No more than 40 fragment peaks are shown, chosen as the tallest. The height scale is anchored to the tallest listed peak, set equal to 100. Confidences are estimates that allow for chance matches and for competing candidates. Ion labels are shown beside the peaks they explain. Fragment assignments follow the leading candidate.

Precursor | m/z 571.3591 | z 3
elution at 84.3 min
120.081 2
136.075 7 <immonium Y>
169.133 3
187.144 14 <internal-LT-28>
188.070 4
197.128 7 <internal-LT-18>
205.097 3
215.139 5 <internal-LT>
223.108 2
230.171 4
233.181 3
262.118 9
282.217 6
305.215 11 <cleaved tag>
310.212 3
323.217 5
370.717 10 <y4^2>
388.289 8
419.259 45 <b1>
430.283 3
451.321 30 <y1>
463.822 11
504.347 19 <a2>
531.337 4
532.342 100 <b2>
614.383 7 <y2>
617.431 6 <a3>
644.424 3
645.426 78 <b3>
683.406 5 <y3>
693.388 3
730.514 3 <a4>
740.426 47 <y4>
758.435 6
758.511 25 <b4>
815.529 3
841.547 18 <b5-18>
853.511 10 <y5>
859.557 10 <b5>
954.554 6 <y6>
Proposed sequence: (+304.21)-NILLTIGS(-18.01)YK(+304.21)
Reliability: fairly confident
Formula: C68[13C]14H136N14[15N]4O20
Calculated mass: 1711.0529 Da
Error: +1.5 ppm
Matched intensity: 84%
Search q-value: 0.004
Protein's organism: Homo sapiens
Measured neutral mass: 1711.055 Da
Order not fixed by the main ion series: none

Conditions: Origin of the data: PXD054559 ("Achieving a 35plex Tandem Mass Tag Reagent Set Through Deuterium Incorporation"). Sample species: Homo sapiens. Recorded for this sample: material: cells. Protease: trypsin. Fragmentation type: HCD.